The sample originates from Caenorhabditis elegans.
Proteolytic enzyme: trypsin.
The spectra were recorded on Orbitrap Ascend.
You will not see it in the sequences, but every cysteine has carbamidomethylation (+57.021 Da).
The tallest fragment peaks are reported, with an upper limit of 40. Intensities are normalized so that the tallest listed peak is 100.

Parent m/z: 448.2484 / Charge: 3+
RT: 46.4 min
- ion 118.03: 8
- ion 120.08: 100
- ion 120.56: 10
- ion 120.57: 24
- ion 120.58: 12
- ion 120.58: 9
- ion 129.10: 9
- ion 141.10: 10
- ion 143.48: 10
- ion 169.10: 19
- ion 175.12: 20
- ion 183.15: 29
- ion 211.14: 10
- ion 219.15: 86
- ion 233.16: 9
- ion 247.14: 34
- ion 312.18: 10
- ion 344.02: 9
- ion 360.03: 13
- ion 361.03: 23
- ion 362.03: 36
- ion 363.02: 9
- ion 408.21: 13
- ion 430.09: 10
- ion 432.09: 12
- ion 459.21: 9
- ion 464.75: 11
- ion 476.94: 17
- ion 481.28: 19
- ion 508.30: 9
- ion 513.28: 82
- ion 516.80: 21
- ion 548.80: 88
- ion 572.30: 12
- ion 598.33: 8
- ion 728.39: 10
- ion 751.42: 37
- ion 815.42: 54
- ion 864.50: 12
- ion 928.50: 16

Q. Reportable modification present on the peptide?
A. Yes. Modification list: formylation on K7 and oxidation on M9.

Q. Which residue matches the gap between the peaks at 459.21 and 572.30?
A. Peak-to-peak difference 113.09; matches leucine or isoleucine (L/I), residue mass 113.08.

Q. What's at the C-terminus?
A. Arginine, R.

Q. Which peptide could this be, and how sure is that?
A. FVAPISK[Formyl]LM[Oxidation]HR
Match confidence: strong, 85%
Other candidates: something else (very weak, 15%)

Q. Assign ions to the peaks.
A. imm(F) (120.08), internal AP-CO (141.10), internal AP (169.10), y1 (175.12), internal PI-CO (183.15), internal PI (211.14), a2 (219.15), b2 (247.14), y2 (312.18), y6²⁺ (408.21), y3 (459.21), y7²⁺ (464.75), y8-CH4SO²⁺ (481.28), y4-CH4SO (508.30), y8²⁺ (513.28), y9-CH4SO²⁺ (516.80), y9²⁺ (548.80), y4 (572.30), y10²⁺ (598.33), y5 (728.39), y6-CH4SO (751.42), y6 (815.42), y7-CH4SO (864.50), y7 (928.50)

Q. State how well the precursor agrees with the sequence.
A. The m/z calculates to 448.2482, so the error is +0.5 ppm.

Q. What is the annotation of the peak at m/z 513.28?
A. The identity of the m/z 513.28 peak is y8²⁺: the last 8 residues (PISKLMHR), charge 2+.